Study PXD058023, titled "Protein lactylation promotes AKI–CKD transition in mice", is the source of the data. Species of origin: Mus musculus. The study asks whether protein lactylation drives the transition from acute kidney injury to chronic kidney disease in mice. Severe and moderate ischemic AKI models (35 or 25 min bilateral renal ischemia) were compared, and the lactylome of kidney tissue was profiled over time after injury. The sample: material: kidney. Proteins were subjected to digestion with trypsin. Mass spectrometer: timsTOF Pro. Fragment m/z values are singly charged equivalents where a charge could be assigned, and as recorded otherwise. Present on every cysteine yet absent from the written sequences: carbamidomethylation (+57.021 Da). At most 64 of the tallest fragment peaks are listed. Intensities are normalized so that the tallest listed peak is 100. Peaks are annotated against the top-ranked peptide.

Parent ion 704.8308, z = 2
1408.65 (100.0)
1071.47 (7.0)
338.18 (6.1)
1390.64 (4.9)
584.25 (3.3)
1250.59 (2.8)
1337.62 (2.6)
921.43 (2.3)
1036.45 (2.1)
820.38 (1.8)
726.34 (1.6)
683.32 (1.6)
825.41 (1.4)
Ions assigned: {"338.18": "y2 +YR", "584.25": "y4 +MD", "683.32": "y5 +V", "820.38": "y6 +H", "921.43": "y7 +T", "1036.45": "y8 +D", "1250.59": "y9 +K(hib)", "1337.62": "y10 +S", "726.34": "b6", "825.41": "b7 +V", "1071.47": "b9 +MD", "1408.65": "p"}
What it could be:
  ASK(hib)DTHVMDYR | 90%
Modified residues: hydroxyisobutyrylation on K3
Precursor mass error: +1.3 ppm
Intensity explained: 96%
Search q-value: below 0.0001
Protein's organism: Mus musculus
Measured neutral mass: 1407.647 Da